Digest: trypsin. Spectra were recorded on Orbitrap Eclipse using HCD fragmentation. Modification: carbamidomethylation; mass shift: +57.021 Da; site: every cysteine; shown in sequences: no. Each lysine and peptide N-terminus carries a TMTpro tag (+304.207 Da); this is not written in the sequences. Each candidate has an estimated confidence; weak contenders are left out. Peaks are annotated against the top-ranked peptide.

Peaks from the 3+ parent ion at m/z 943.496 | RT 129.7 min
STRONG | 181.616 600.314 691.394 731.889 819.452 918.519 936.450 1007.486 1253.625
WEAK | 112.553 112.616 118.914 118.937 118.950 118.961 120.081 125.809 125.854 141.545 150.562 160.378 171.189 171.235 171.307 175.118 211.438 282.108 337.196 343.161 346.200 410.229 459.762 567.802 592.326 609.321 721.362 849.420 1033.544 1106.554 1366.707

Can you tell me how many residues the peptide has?
It contains 24 residues.

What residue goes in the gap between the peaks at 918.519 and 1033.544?
Peak-to-peak difference 115.025; matches aspartate (D), residue mass 115.027.

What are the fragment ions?
120.08 is imm F, 175.12 is y1, 343.16 is internal-QVD, 592.33 is b3, 691.39 is b4, 721.36 is y6, 731.89 is y14-NH3^2+, 819.45 is b5, 849.42 is y8, 918.52 is b6, 936.45 is y9, 1007.49 is y10, 1033.54 is b7, 1106.55 is y11, 1253.63 is y12, 1366.71 is y13

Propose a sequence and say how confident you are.
GETVQVDTTNILFVASGAFNGLDR (prob. 0.99)

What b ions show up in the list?
b3, b4, b5, b6 and b7.